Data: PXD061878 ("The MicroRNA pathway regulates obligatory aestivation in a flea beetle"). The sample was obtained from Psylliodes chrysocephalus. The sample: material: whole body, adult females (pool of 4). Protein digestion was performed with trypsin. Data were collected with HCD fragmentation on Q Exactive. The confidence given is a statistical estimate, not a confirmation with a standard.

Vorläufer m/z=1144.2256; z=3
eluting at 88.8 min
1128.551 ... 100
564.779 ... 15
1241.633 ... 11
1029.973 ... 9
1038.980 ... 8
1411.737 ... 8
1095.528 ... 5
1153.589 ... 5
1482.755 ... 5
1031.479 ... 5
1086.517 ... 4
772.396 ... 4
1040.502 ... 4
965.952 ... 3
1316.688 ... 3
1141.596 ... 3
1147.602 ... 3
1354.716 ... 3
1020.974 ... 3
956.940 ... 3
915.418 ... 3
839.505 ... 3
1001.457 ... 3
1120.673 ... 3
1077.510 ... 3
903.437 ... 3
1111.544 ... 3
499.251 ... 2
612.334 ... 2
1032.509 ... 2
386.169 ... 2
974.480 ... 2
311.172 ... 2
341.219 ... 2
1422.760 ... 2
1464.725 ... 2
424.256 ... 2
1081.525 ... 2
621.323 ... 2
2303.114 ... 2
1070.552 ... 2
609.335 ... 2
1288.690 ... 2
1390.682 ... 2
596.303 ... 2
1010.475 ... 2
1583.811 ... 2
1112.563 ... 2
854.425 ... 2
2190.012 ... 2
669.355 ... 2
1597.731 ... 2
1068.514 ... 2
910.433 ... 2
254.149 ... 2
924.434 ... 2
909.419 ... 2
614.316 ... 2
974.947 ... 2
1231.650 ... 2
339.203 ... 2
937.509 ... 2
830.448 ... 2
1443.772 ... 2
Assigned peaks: {"609.335": "y5+", "772.396": "y6+", "903.437": "y7+", "974.480": "y8+", "1031.479": "y9+", "1128.551": "y10+", "564.779": "y10++", "1241.633": "y11+", "621.323": "y11++", "1354.716": "y12+", "1411.737": "y13+", "1482.755": "y14+", "1583.811": "y15+", "614.316": "b7+", "1597.731": "b16+", "924.434": "b18++", "974.947": "b19++", "1010.475": "b20++", "1038.980": "b21++", "2190.012": "b22+", "1095.528": "b22++", "2303.114": "b23+", "1111.544": "y10-NH3+", "669.355": "y12-NH3++", "386.169": "b5-H2O+", "596.303": "b7-H2O+", "1464.725": "b15-H2O+", "915.418": "b18-H2O++", "965.952": "b19-H2O++", "1001.457": "b20-H2O++", "1029.973": "b21-H2O++", "1086.517": "b22-H2O++", "339.203": "internal IPGA"}
Leading candidate: TGTSGPLGELFDHGLDSYTAGLIPGAMYSIFSR (very likely, 90%)
PTMs: none; Precursor mass error: -0.0 ppm; Source protein: Ethanolaminephosphotransferase (PSYICH_LOCUS14782, A0A9P0DD46); Location: 116-148; Neutral mass: 3429.655 Da; Stretches of unproven order: T1-L7, G8-D16, S17-Y18, S29-R33